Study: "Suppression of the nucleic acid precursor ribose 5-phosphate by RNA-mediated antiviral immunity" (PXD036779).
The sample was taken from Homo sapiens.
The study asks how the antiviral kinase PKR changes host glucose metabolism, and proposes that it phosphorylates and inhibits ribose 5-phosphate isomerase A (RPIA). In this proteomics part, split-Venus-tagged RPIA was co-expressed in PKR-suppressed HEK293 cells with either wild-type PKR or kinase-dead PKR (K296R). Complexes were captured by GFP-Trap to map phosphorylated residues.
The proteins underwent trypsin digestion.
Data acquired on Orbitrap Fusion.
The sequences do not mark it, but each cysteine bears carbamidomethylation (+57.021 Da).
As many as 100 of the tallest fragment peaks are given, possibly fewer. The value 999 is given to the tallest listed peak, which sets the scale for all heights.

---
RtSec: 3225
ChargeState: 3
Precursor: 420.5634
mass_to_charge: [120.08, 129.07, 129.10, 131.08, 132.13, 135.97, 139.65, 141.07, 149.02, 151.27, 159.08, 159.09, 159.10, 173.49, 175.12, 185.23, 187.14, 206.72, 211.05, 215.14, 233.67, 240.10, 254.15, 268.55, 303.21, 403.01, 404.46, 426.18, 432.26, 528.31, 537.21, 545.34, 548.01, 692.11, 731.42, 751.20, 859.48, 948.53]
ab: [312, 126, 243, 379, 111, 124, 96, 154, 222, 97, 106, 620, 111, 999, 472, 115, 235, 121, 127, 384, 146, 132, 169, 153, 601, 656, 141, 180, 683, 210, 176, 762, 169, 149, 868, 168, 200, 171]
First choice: GTLEQWIEKR (99%)
Chemical formula: C56H90N16O17
Monoisotopic mass: 1258.6670 Da
Precursor error: +1.1 ppm
Bond coverage: 7 of 9
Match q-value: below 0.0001
Taxon: Homo sapiens
Peaks accounted for: y1+ 175.12, y2+ 303.21, y3+ 432.26, y4+ 545.34, y5+ 731.42, y6+ 859.48, b2+ 159.08, y4-NH3+ 528.31, b2-H2O+ 141.07, b3-H2O+ 254.15, a2+ 131.08, int(TL-CO) 187.14, int(TL) 215.14, imm W 159.09